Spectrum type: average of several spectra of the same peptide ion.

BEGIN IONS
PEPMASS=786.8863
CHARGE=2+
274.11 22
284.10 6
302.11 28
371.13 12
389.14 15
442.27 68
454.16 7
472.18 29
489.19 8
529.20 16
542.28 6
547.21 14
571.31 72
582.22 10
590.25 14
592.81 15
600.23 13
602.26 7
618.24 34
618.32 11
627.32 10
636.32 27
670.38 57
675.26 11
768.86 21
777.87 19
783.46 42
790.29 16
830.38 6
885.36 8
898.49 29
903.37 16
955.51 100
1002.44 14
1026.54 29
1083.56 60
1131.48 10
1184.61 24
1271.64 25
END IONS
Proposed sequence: DWSTGAGDLVEPVAR
Chance of being right: 99%
Could also be: none close
Mods: none | Calculated mass: 1571.7580 Da | Intensity explained: 92% | Backbone bonds with an ion: 10 of 14 | Order taken from the database: D1-W2, P12-R15
Peaks accounted for: 274.11: a2; 284.10: b2-18; 302.11: b2; 371.13: b3-18; 389.14: b3; 442.27: y4; 472.18: b4-18; 529.20: b5-18; 542.28: y11^2+; 547.21: b5; 571.31: y5; 590.25: a6; 592.81: y12^2+; 600.23: b6-18; 618.24: b6; 627.32: y13-18^2+; 636.32: y13^2+; 670.38: y6; 675.26: b7; 777.87: parent-18^2+; 783.46: y7; 790.29: b8; 885.36: b9-18; 898.49: y8; 903.37: b9; 955.51: y9; 1002.44: b10; 1026.54: y10; 1083.56: y11; 1131.48: b11; 1184.61: y12; 1271.64: y13

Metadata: Sample source (organism): Zea mays. Method used for fragmentation: CID.